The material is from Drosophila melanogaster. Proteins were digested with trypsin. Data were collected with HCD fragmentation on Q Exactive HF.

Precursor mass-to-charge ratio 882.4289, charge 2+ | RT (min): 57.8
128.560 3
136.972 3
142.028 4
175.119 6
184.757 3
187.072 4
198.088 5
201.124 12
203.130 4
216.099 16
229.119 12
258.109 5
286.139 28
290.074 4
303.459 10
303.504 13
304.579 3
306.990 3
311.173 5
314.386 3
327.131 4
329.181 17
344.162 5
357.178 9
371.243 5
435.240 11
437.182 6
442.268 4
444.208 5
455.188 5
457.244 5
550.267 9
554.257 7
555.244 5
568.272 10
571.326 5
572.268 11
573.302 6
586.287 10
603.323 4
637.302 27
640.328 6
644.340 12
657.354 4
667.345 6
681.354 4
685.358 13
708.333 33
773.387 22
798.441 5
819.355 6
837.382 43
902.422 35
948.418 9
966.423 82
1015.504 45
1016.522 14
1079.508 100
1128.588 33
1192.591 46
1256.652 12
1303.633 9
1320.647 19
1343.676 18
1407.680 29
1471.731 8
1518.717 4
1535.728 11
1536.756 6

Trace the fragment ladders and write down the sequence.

Neutral mass 1762.843 Da (precursor m/z 882.4289, 2+).

The y-ion series, read from the C-terminus, with a start of 19.018 (water plus a proton):
y1 175.119: +156.101 = R
y3 435.240: +260.121 = perhaps L/I + M(+15.99), or P + Y (order unknown)
y4 550.267: +115.027 = D
y5 637.302: +87.035 = S
y6 708.333: +71.031 = A
y7 837.382: +129.049 = E
y8 966.423: +129.041 = E
y9 1079.508: +113.085 = L/I
y10 1192.591: +113.083 = L/I
y11 1320.647: +128.056 = Q
y12 1407.680: +87.033 = S
y? 1535.728: +128.048 = perhaps Q, or A + G (order unknown)
Delta (MH+ - last y): 228.12 = perhaps D + L/I, or E + V (order unknown)

b fragments, read from the N-terminus, starting with one proton (1.007):
b2 229.119: +228.112 = perhaps D + L/I, or E + V, or M + P (order unknown)
b3 286.139: +57.020 = G
b4 357.178: +71.039 = A
b5 444.208: +87.030 = S
b6 572.268: +128.060 = Q
b7 685.358: +113.090 = L/I
b8 798.441: +113.083 = L/I

So far the sequence reads {228.112}GASQLLEEASD{260.121}R, with masses in place of the unread parts. Leu and Ile weigh the same, so both are written L.

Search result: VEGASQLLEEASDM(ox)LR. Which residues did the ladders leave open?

228.112 Da is VE, whose residues add up to 228.111.
260.121 Da is M(ox)L, whose residues add up to 260.119.
The peptide's calculated mass is 1762.841 Da.

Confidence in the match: 0.99
Peak annotations: y9 1079.508; y8 966.423; y10 1192.591; y9-CH4SO 1015.504; y7 837.382; y8-CH4SO 902.422; y10-CH4SO 1128.588; y6 708.333; y12 1407.680; b3 286.139; y5 637.302; y11 1320.647; y12-CH4SO 1343.676; a4 329.181; internal-SQ 216.099; b7 685.358; a2 201.124; b2 229.119; y11-CH4SO 1256.652; y6-CH4SO 644.340; y14 1535.728; b6 572.268; y3 435.240; y8-H2O 948.418; y11-NH3 1303.633; y4 550.267; b4 357.178; b6-H2O 554.257; y1 175.119; b7-H2O 667.345; y5-CH4SO 573.302; b6-NH3 555.244; internal-SQ-H2O 198.088; b8 798.441; internal-EGA 258.109; y3-CH4SO 371.243; b5 444.208; a7 657.354; y14-NH3 1518.717; internal-EG 187.072; internal-SQLL 442.268